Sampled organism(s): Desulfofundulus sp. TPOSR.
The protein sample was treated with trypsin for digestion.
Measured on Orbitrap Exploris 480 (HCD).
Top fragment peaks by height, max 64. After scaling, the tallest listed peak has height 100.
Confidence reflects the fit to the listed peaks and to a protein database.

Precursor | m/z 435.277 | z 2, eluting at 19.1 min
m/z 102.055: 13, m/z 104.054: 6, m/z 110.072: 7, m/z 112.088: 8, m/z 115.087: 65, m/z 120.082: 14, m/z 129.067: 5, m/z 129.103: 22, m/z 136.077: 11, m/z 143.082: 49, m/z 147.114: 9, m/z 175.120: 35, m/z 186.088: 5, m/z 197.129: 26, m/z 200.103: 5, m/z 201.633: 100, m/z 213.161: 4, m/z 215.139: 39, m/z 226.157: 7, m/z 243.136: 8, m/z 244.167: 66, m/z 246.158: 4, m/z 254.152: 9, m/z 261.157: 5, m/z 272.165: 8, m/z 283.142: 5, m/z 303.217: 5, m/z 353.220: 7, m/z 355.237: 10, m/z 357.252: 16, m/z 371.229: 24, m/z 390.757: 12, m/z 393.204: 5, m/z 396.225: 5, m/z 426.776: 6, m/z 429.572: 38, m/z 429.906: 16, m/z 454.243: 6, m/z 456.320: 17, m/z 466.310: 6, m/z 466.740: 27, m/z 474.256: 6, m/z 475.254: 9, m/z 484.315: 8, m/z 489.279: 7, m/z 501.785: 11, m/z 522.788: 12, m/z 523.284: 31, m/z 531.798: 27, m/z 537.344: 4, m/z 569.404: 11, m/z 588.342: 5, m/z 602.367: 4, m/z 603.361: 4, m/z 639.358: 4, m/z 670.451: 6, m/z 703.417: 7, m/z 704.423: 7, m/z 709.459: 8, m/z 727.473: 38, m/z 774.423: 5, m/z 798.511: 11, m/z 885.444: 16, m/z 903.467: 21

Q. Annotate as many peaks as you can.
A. 147.114: y1 | 244.167: y2 | 357.252: y3 | 456.320: y4 | 569.404: y5 | 670.451: y6 | 727.473: y7 | 798.511: y8 | 143.082: b2 | 200.103: b3 | 129.103: y1-H2O | 226.157: y2-H2O | 709.459: y7-H2O | 355.237: y7-H2O^2+ | 390.757: y8-H2O^2+ | 283.142: b4-H2O | 396.225: b5-H2O | 115.087: a2 | 371.229: GTIV internal

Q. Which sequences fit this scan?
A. AAGTIVIPK
How sure: very strong
Lower-ranked matches: -

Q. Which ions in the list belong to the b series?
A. b2 and b3.

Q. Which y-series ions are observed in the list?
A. y1, y2, y3, y4, y5, y6, y7 and y8.

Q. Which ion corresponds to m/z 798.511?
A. At m/z 798.511 the ion is y8, which denotes the last 8 residues (AGTIVIPK), charge 1+.